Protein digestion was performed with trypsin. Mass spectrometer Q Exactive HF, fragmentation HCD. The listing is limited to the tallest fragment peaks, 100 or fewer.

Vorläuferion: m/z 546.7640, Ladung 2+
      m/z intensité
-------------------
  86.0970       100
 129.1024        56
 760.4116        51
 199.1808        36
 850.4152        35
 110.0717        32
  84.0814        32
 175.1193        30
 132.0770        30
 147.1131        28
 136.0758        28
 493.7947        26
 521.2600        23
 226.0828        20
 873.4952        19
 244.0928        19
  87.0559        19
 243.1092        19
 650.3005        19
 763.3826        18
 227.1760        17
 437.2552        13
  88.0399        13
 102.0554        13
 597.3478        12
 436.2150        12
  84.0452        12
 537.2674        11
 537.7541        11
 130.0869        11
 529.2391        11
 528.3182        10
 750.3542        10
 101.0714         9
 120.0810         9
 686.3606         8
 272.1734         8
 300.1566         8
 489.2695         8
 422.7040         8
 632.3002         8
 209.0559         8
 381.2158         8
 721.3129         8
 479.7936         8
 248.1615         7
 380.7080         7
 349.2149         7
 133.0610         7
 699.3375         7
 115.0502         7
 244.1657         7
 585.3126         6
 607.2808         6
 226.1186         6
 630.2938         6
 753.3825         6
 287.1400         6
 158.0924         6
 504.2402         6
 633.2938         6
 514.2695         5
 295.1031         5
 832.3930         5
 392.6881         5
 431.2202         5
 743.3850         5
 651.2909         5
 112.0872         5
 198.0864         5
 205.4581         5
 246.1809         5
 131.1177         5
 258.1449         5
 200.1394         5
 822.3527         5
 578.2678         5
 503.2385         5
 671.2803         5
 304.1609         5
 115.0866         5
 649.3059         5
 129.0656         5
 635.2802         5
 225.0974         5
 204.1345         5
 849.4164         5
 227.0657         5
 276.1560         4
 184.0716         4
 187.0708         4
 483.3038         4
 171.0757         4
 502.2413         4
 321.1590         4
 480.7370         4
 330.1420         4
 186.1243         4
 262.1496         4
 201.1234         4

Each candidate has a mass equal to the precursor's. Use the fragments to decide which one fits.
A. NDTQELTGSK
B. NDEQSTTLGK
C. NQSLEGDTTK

Chosen: C (NQSLEGDTTK). Matched b and y ions by option: 1 for A, 2 for B and 8 for C.

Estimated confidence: near certain
Peak identities: 147.1131 [y1] | 248.1615 [y2] | 521.2600 [y5] | 650.3005 [y6] | 763.3826 [y7] | 850.4152 [y8] | 243.1092 [b2] | 330.1420 [b3] | 129.1024 [y1-H2O] | 130.0869 [y1-NH3] | 480.7370 [y9-H2O²⁺] | 225.0974 [b2-H2O] | 226.0828 [b2-NH3] | 87.0559 [a1] | 537.7541 [prec-H2O²⁺] | 300.1566 [int LEG] | 84.0452 [immonium E-H2O] | 84.0814 [immonium K-NH3] | 86.0970 [immonium L/I] | 88.0399 [immonium D] | 101.0714 [immonium Q] | 102.0554 [immonium E]